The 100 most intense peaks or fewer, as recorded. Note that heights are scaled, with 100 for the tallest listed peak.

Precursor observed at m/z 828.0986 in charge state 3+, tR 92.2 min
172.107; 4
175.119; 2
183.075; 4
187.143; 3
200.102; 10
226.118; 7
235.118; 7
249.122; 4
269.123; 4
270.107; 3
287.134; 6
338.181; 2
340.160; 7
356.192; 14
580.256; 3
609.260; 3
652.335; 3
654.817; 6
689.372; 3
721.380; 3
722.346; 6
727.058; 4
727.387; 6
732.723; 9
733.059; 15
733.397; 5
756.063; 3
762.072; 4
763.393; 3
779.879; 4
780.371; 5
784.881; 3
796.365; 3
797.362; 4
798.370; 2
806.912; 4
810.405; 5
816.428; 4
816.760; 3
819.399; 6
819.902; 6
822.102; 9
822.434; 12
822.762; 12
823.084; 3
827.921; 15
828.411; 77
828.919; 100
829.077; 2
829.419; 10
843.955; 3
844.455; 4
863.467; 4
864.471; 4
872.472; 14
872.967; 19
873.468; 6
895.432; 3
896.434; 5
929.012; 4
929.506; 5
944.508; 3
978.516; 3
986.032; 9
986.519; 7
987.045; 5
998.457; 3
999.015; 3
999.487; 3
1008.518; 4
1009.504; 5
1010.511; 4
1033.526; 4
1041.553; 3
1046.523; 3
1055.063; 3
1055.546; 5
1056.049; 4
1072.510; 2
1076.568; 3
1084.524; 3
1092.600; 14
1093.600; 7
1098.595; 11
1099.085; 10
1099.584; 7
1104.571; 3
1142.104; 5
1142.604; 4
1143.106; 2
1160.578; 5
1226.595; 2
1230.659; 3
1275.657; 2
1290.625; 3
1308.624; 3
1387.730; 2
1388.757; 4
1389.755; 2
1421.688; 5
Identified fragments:
y3 +HSL: 356.192
y10: 1092.600
y16++: 843.955
y17++ +G: 872.472
y18++ +L: 929.012
y19++ +N: 986.032
y21++ +PQ: 1098.595
y21+++: 732.723
y22++ +S: 1142.104
b2 +QA: 200.102
b3 +S: 287.134
y3-H2O: 338.181
y9-NH3: 978.516
y17-H2O++: 863.467
y20-NH3++: 1041.553
b2-NH3: 183.075
b3-H2O: 269.123
b3-NH3: 270.107
b6-NH3: 609.260
b7-NH3: 722.346
b21-H2O++: 1055.063
b21-NH3++: 1055.546
a2: 172.107
precursor-H2O+++: 822.102
internal-PQN: 340.160
y21+++ 13C: 733.059
y21+++ 13C2: 733.397
precursor-H2O+++ 13C: 822.434
precursor-H2O+++ 13C2: 822.762
y16++ 13C: 844.455
y17++ 13C: 872.967
y17++ 13C2: 873.468
y18++ 13C: 929.506
b21-NH3++ 13C: 1056.049
y10 13C: 1093.600
y22++ 13C: 1142.604
y22++ 13C2: 1143.106
Assignment: QASPQNLGSSGLLHPQTSPLLHSL
Probability: 0.90
Modified residues: none
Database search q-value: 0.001
Precursor neutral mass: 2481.274 Da
Stretches of unproven order: Q1-A2, P4-Q5, S9-H14, P15-L21, H22-L24

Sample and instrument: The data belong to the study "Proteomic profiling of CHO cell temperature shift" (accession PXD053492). Sample from Cricetulus griseus. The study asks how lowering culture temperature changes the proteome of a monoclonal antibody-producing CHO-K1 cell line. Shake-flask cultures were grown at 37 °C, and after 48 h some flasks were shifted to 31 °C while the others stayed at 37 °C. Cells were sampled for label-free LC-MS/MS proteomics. Digestion of the proteins employed trypsin. Peptides were fragmented with HCD and the spectra were recorded on Orbitrap Eclipse.